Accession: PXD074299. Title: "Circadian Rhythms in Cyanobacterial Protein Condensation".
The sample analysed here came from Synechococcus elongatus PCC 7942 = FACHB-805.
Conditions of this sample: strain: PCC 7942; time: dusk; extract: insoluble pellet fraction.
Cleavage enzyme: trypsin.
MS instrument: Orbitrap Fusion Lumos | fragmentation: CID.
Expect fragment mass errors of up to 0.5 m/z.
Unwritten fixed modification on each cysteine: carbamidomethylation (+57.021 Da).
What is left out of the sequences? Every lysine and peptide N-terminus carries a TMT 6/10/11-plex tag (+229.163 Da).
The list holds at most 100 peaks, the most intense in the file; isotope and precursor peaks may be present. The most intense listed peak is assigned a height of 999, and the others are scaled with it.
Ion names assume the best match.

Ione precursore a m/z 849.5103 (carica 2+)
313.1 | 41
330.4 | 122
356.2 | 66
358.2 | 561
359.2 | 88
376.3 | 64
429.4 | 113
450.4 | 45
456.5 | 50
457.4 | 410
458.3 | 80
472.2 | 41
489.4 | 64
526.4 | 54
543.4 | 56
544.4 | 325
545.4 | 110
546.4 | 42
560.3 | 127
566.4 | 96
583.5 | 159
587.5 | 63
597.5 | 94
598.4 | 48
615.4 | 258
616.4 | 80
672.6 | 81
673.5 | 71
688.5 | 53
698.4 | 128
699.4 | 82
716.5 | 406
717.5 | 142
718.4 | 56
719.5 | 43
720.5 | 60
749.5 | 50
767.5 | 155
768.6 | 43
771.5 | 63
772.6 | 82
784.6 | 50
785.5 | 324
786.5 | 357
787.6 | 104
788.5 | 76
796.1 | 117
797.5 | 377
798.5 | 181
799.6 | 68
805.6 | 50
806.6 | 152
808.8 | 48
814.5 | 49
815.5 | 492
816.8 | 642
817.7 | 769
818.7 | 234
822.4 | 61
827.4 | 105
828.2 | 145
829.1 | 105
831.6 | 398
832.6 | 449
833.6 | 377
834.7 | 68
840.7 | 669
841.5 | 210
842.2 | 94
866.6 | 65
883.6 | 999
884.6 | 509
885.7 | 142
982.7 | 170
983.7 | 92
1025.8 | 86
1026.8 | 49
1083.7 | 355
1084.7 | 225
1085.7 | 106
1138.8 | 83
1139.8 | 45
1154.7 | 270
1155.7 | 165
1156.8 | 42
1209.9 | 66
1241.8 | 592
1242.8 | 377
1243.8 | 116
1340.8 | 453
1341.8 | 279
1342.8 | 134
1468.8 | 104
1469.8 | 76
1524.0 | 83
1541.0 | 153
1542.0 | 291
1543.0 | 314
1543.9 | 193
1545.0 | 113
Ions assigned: {"489.4": "y5", "560.3": "y6", "786.5": "y8", "883.6": "y9", "982.7": "y10", "1083.7": "y11", "1154.7": "y12", "1241.8": "y13", "1340.8": "y14", "358.2": "b1", "457.4": "b2", "544.4": "b3", "615.4": "b4", "716.5": "b5", "815.5": "b6", "1025.8": "b8", "1138.8": "b9", "1209.9": "b10", "1524.0": "b14", "472.2": "y5-NH3", "543.4": "y6-NH3", "866.6": "y9-NH3", "526.4": "b3-H2O", "597.5": "b4-H2O", "698.4": "b5-H2O", "797.5": "b6-H2O", "330.4": "a1", "429.4": "a2", "587.5": "a4", "688.5": "a5", "840.7": "prec-H2O++", "359.2": "b1 M+1", "458.3": "b2 M+1", "545.4": "b3 M+1", "616.4": "b4 M+1", "717.5": "b5 M+1", "884.6": "y9 M+1", "983.7": "y10 M+1", "1026.8": "b8 M+1", "1084.7": "y11 M+1", "1139.8": "b9 M+1", "1155.7": "y12 M+1", "1242.8": "y13 M+1", "1341.8": "y14 M+1"}
Call: QVSATVPLIASGGIR [99%]
Modifications: only the fixed ones
Formula: C72[13C]4H133N20[15N]O22
Monoisotopic mass: 1697.0039 Da
Share of listed intensity explained: 56%
Bonds covered: 11 of 14
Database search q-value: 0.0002
From protein: Isopentenyl-diphosphate delta-isomerase (fni, Q5N019)
Protein positions: 266-280
Taxon: Synechococcus sp.
Order taken from the database: S11-I14